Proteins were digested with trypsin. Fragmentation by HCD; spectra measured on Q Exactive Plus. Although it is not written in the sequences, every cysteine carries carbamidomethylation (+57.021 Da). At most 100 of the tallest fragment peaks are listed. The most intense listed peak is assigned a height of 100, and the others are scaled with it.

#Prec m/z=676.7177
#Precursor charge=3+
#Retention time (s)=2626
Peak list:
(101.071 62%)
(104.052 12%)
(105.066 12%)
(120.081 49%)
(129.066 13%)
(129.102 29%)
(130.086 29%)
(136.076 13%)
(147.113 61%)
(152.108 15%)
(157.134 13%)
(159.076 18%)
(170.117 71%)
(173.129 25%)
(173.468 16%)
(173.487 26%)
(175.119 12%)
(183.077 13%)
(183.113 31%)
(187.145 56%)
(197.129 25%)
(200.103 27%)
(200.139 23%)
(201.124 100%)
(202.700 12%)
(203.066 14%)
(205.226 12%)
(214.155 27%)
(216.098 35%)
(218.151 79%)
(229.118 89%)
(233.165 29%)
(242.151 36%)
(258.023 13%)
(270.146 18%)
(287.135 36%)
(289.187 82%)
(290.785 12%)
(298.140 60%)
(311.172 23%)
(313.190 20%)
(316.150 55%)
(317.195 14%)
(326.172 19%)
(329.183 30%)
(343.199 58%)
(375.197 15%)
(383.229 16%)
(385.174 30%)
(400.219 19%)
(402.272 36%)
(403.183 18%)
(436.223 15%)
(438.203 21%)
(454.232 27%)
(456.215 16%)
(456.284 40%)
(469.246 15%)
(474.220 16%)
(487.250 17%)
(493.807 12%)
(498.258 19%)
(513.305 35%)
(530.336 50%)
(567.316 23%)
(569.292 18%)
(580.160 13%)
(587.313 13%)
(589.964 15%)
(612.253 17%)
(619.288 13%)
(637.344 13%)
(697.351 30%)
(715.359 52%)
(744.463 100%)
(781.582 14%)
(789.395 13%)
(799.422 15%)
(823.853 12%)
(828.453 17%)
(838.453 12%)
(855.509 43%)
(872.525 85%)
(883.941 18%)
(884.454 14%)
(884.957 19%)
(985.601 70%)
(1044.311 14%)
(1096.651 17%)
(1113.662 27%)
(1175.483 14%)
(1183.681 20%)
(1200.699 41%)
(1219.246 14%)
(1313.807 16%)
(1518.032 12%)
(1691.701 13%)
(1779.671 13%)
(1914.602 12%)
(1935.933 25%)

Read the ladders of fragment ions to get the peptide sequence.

Neutral mass 2027.131 Da (precursor m/z 676.7177, 3+).

y-ion series, C-terminus onward, starting at 19.018 (water plus a proton):
y1 147.113: +128.095 = K
y2 218.151: +71.038 = A
y3 289.187: +71.036 = A
y4 402.272: +113.085 = L/I
y5 530.336: +128.064 = Q
y? 744.463: +214.127 = a gap, perhaps L/I + T
y? 872.525: +128.062 = Q
y? 985.601: +113.076 = L/I
y? 1113.662: +128.061 = Q
y? 1200.699: +87.037 = S
Subtracting the last y ion from MH+: 827.44 = a gap, not read here

In the b series, reading runs from the N-terminus and begins at a proton (1.007):
b2 229.118: +228.111 = a gap, perhaps D + L/I, or E + V, or M + P
b3 316.150: +87.032 = S
b? 587.313: +271.163 = a gap, not read here
b? 715.359: +128.046 = Q
b? 828.453: +113.094 = L/I

These singly charged ions give only part of the sequence: [228.111 Da]S[271.163 Da]QLSQLQ[214.127 Da]QLAAK. Read L as L or I.

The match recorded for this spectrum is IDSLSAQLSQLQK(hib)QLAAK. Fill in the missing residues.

- ID: calculated 228.111, observed 228.111
- LSA: calculated 271.153, observed 271.163
- K(hib): calculated 214.132, observed 214.127
Whole peptide: calculated 2027.126 Da, measured 2027.131.

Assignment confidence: 0.90
Ions assigned: y1+ (147.113), y2+ (218.151), y3+ (289.187), y4+ (402.272), y5+ (530.336), y6+ (744.463), y7+ (872.525), y8+ (985.601), y9+ (1113.662), y10+ (1200.699), b2+ (229.118), b3+ (316.150), b6+ (587.313), b7+ (715.359), b8+ (828.453), y1-H2O+ (129.102), y1-NH3+ (130.086), y2-H2O+ (200.139), y5-NH3+ (513.305), y7-NH3+ (855.509), y9-NH3+ (1096.651), y10-NH3+ (1183.681), b3-H2O+ (298.140), b5-H2O+ (498.258), b6-H2O+ (569.292), b7-H2O+ (697.351), a2+ (201.124), SA internal (159.076), AQ internal (200.103), DS internal (203.066), QL-CO internal (214.155), SQ internal (216.098), QL internal (242.151), SAQ internal (287.135), QLS-H2O internal (311.172), AQL internal (313.190), QLS internal (329.183), QK(hib) internal (343.199), LSAQ internal (400.219), DSLS internal (403.183), LQK(hib) internal (456.284), immonium Q (101.071)